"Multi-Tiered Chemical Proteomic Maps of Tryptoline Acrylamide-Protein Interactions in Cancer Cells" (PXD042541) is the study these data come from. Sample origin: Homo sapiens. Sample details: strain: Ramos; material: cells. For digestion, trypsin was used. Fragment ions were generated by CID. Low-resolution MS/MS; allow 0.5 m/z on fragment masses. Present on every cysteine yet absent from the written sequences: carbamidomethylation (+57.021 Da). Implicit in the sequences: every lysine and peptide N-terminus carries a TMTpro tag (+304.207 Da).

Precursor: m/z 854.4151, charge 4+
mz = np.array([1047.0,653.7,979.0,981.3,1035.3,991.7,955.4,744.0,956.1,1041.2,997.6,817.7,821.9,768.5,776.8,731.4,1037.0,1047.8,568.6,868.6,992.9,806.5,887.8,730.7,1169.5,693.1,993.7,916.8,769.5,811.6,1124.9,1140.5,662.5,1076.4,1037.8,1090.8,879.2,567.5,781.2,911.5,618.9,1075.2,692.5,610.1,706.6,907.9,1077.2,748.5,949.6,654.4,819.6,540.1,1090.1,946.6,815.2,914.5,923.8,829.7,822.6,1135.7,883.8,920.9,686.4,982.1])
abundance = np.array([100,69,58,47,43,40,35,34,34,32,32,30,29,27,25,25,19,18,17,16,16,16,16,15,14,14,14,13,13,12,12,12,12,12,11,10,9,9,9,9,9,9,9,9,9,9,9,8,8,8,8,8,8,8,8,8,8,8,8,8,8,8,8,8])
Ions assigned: {"815.2": "y14++", "920.9": "y16++", "949.6": "y17++", "1047.0": "y19++", "1090.1": "y20++", "1140.5": "y21++", "567.5": "b2+", "811.6": "b4+", "868.6": "b5+", "1135.7": "b8+", "1124.9": "b19++"}
What it could be:
- FDPFGPIGTSPPGPNPDHLPPPGYDDMYL 90%
PTMs: only the fixed ones | Chemical formula: C153[13C]7H225N33[15N]2O46S | Calculated mass: 3413.6239 Da | Matched intensity: 17% | Backbone bonds with an ion: 10 of 28 | Source protein: Proteasome inhibitor PI31 subunit (PSMF1, Q92530) | Protein positions: 243-271 | Organism: Homo sapiens